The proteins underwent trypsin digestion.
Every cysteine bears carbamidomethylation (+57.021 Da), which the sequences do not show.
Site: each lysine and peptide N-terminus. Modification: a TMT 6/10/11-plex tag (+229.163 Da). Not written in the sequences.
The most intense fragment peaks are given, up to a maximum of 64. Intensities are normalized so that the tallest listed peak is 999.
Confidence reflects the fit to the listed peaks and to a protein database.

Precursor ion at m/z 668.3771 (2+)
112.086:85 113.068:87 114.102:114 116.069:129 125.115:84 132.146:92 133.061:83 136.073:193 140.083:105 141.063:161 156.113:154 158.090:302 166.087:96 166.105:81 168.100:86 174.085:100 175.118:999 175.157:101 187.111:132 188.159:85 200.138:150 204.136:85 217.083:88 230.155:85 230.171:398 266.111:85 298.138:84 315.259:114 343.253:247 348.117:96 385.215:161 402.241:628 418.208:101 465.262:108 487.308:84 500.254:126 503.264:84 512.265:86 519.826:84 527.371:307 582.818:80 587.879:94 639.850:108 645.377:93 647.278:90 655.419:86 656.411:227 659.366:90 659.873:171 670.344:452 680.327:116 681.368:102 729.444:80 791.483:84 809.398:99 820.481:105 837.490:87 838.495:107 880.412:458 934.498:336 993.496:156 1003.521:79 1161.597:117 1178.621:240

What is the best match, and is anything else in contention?
LIAEYDNIR
Estimated probability: 98%

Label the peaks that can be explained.
112.086 = immonium R-NH3; 136.073 = immonium Y; 158.090 = y1-NH3; 175.118 = y1; 230.171 = cleaved tag; 315.259 = a1; 343.253 = b1; 385.215 = y3-NH3; 402.241 = y3; 527.371 = b3; 656.411 = b4; 659.366 = prec-H2O++; 680.327 = y5; 880.412 = y7; 934.498 = b6; 993.496 = y8

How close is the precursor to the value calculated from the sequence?
Calculated m/z: 668.3771; error: 0.0 ppm.

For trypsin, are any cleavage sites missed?
Zero.

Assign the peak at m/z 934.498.
Peak at m/z 934.498, assigned b6: the first 6 residues (LIAEYD), charge 1+.